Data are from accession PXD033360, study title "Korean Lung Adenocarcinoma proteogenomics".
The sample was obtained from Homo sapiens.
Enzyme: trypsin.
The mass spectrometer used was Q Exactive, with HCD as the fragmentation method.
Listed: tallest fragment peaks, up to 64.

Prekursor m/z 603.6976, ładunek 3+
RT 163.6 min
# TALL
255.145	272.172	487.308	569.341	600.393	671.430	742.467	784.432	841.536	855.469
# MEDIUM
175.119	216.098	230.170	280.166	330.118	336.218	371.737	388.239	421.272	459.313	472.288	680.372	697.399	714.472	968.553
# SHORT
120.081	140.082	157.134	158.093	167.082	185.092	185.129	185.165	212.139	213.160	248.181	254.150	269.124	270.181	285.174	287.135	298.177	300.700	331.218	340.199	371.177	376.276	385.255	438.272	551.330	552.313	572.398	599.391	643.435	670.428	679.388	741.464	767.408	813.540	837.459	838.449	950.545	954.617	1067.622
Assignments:
m/z 175.119: y(1) +R
m/z 272.172: y(2) +P
m/z 385.255: y(3) +I
m/z 472.288: y(4) +S
m/z 569.341: y(5) +P
m/z 285.174: y(5)++
m/z 697.399: y(6) +Q
m/z 784.432: y(7) +S
m/z 855.469: y(8) +A
m/z 968.553: y(9) +L
m/z 1067.622: y(10) +V
m/z 331.218: b(1) +[+229.1629]-T
m/z 388.239: b(2) +G
m/z 487.308: b(3) +V
m/z 600.393: b(4) +L
m/z 671.430: b(5) +A
m/z 742.467: b(6) +A
m/z 841.536: b(7) +V
m/z 954.617: b(8) +L
m/z 158.093: y(1)-NH3
m/z 255.145: y(2)-NH3
m/z 551.330: y(5)-H2O
m/z 552.313: y(5)-NH3
m/z 679.388: y(6)-H2O
m/z 680.372: y(6)-NH3
m/z 340.199: y(6)-H2O++
m/z 767.408: y(7)-NH3
m/z 837.459: y(8)-H2O
m/z 838.449: y(8)-NH3
m/z 950.545: y(9)-H2O
m/z 459.313: a(3)
m/z 572.398: a(4)
m/z 643.435: a(5)
m/z 714.472: a(6)
m/z 813.540: a(7)
m/z 157.134: int LA-CO
m/z 167.082: int PS-H2O
m/z 185.092: int PS
m/z 185.129: int LA
m/z 185.165: int VL-CO
m/z 213.160: int VL
m/z 216.098: int SQ
m/z 269.124: int ASQ-H2O
m/z 270.181: int GVL
m/z 280.166: int PSI-H2O
m/z 287.135: int ASQ
m/z 298.177: int PSI
m/z 230.170: cleaved tag
Best hit: [+229.1629]-TGVLAAVLASQPSIPR
Confidence: near certain
Chemical formula: C78[13C]4H142N21[15N]O23
Matched intensity: 89%
Bond coverage: 15 of 15
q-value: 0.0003
Protein: RalBP1-associated Eps domain-containing protein 1 (REPS1, Q96D71)
Position in protein: 724-739
Order taken from the database: none